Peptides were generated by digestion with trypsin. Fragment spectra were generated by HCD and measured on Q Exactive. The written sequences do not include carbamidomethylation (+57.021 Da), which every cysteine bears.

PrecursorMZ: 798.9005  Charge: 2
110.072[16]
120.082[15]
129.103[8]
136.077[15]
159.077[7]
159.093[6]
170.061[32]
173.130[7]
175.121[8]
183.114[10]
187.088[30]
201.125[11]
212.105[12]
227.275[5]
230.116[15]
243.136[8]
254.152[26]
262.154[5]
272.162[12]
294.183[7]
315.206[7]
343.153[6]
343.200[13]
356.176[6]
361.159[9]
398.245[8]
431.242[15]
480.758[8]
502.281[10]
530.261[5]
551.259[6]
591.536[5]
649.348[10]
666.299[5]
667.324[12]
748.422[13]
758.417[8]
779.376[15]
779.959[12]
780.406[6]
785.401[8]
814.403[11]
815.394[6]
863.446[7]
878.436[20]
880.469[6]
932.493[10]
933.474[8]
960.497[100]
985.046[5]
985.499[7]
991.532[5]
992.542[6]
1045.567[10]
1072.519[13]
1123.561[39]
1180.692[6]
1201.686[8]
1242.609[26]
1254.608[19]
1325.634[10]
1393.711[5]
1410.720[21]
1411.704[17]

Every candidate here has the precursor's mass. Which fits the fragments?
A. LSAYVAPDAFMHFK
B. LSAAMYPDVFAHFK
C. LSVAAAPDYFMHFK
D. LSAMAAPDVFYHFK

Candidate B, LSAAMYPDVFAHFK.

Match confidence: very high
Assignments: 294.18: y2, 431.24: y3, 502.28: y4, 649.35: y5, 748.42: y6, 863.45: y7, 960.50: y8, 480.76: y8^2+, 1123.56: y9, 1254.61: y10, 1325.63: y11, 201.13: b2, 272.16: b3, 343.20: b4, 129.10: y1-H2O, 183.11: b2-H2O, 254.15: b3-H2O, 173.13: a2, 315.21: a4, 159.08: internal SA, 212.11: internal SAA-H2O, 230.12: internal SAA, 356.18: internal FAH, 361.16: internal SAAM, 530.26: internal PDVFA, 667.32: internal PDVFAH, 110.07: imm(H), 120.08: imm(F), 136.08: imm(Y)